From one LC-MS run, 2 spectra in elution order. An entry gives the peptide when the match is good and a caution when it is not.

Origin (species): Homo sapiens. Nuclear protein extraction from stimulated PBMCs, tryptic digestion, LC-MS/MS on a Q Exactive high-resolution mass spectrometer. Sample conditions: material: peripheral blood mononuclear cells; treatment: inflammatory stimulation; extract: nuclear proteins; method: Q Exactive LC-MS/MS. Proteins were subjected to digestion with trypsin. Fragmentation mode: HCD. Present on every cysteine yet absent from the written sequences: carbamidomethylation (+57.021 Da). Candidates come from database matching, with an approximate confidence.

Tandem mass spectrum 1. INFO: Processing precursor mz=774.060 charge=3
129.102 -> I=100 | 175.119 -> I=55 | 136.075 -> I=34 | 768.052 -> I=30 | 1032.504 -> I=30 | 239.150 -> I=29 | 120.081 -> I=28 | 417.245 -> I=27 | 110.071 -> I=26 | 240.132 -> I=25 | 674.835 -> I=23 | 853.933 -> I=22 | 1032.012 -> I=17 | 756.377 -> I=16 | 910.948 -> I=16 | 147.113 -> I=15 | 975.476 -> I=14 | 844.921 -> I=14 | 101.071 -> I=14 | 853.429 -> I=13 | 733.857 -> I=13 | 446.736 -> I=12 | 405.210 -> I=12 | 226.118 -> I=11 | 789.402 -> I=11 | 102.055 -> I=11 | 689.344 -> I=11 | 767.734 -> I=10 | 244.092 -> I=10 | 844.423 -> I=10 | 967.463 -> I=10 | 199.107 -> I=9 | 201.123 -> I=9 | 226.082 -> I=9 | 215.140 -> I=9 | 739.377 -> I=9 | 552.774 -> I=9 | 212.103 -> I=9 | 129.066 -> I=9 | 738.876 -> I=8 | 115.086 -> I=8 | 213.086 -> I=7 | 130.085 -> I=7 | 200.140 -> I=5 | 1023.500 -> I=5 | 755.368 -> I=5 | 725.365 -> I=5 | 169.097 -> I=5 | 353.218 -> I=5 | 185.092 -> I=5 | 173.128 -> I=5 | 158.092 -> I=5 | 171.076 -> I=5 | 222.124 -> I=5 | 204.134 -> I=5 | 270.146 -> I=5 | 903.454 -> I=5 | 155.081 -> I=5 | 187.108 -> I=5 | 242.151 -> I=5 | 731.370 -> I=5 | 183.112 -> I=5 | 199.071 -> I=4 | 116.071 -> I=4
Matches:
1. QKLEDQTKPFPDRFGDLER as its M+1 isotope, 70%
2. Q(+0.98)KLEDQTKPFPDRFGDLER, 20%
The extra dalton could be deamidation or an isotope peak.
Explained peaks (first sequence): 175.12 = y1, 768.05 = precursor-NH3³⁺, 239.15 = b2-H2O, 120.08 = b2-H2O²⁺, 417.25 = y3, 240.13 = b2-NH3, 674.84 = y11²⁺, 853.93 = y14²⁺ iso1, 1032.01 = y17²⁺, 910.95 = y15²⁺, 975.48 = y16²⁺, 844.92 = y14-NH3²⁺, 101.07 = a1, 853.43 = y14²⁺, 446.74 = y7²⁺, 789.40 = y13²⁺, 102.06 = imm. E, 244.09 = internal DQ, 844.42 = y14-H2O²⁺, 739.38 = y12²⁺ iso1, 552.77 = y9²⁺, 738.88 = y12²⁺, 213.09 = internal PD, 1023.50 = y17-NH3²⁺, 353.22 = b3-NH3, 185.09 = internal PD-CO, 158.09 = y1-NH3

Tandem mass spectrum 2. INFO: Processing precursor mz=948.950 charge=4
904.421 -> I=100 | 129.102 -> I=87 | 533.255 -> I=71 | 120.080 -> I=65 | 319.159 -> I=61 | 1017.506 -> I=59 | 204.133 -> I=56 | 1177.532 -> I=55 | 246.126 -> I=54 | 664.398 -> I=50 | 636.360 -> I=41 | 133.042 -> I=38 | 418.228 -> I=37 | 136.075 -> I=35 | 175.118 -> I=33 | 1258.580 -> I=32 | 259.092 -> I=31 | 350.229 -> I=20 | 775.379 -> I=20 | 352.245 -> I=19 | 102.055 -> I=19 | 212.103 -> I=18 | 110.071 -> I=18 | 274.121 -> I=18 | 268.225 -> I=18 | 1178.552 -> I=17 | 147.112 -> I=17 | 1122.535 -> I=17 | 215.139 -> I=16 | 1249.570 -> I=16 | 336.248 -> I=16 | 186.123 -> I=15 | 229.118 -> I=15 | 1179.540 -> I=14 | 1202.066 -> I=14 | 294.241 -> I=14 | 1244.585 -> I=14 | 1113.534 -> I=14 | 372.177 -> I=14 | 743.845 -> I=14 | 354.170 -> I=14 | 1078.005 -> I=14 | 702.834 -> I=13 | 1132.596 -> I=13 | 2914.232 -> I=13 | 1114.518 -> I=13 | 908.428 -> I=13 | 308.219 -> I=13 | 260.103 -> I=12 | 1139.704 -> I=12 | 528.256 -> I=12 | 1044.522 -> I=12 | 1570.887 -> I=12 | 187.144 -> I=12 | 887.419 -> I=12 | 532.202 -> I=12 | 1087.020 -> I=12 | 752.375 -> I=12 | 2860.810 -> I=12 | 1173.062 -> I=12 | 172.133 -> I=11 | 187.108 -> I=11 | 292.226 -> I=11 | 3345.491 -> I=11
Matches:
1. KRVDVEESEASSSVSISHSASATGNVCIEEIDVDGK as its M+1 isotope, 45%
2. KRVDVEESEASSSVSISHSASATGN(+0.98)VCIEEIDVDGK, 40%
The extra dalton could be deamidation or an isotope peak.
Explained peaks (first sequence): 904.42 = y8, 129.10 = y1-H2O, 533.26 = y5, 319.16 = y3, 1017.51 = y9, 204.13 = y2, 1177.53 = y10, 246.13 = internal CI-CO, 133.04 = imm. C(cam), 418.23 = y4, 1258.58 = b25²⁺, 259.09 = internal EE, 775.38 = y7, 102.06 = imm. E, 110.07 = imm. H, 274.12 = internal CI, 147.11 = y1, 1122.54 = b22²⁺, 186.12 = y2-H2O, 229.12 = internal VE, 1113.53 = b22-H2O²⁺, 372.18 = internal IEE, 743.85 = b14-NH3²⁺, 1078.01 = b21-H2O²⁺, 702.83 = b13²⁺, 260.10 = internal VC, 528.26 = b9-NH3²⁺, 887.42 = b17-NH3²⁺, 532.20 = internal CIEE, 1087.02 = b21²⁺, 1173.06 = b23²⁺, 187.11 = y2-NH3